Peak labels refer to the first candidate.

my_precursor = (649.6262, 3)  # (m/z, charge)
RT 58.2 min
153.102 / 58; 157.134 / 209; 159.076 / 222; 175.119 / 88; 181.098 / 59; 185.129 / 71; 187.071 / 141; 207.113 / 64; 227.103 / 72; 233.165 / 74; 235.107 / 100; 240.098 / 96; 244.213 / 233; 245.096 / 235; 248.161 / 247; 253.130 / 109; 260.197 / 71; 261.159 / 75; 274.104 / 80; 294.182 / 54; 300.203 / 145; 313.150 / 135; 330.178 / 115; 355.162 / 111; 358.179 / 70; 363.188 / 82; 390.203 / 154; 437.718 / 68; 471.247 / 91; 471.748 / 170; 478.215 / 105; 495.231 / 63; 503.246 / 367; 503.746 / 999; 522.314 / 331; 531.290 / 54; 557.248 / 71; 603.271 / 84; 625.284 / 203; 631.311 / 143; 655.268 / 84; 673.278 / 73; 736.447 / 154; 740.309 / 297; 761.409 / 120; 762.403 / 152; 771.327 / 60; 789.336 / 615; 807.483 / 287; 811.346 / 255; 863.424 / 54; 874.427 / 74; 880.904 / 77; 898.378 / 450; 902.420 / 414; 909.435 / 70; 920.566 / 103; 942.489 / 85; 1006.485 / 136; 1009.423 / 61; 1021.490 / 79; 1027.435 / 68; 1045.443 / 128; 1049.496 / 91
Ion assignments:
248.16: y2 +TK
363.19: y3 +D
478.22: y4 +D
625.28: y5 +F
740.31: y6 +D
811.35: y7 +A
898.38: y8 +S
1045.44: y9 +F
880.90: y15++
187.07: b2 +GE
789.34: b7
902.42: b8 +I
1049.50: b9 +F
1027.44: y9-H2O
771.33: b7-H2O
159.08: a2
874.43: a8
1021.49: a9
274.10: internal SAD
390.20: internal EIF
Ranking:
1) GETDRTEIFSADFDDTK - confident
Molecular formula: C82H123N21O34
Precursor mass error: +1.4 ppm
Cleavages seen: 10 of 16
Measured neutral mass: 1945.857 Da
Order not shown by the fragments: G1-E2, T3-E7, T16-K17
Probable second peptide in the scan: QQAEDTPEQIATIPHLR (3+), giving y1 175.12, y4 522.31, b6 673.28, y6 736.45, y7 807.48, y8 920.57

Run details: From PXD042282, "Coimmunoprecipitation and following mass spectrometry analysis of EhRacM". The sample was prepared from Entamoeba histolytica HM-1:IMSS. Sample details: strain: HM-1:IMSS; material: trophozoites; genotype: HA-EhRacM overexpression; treatment: DSP crosslinking; medium: BIS medium; extract: anti-HA co-immunoprecipitation eluate. The protein sample was treated with trypsin for digestion. What were the spectra measured on? Orbitrap Fusion Lumos.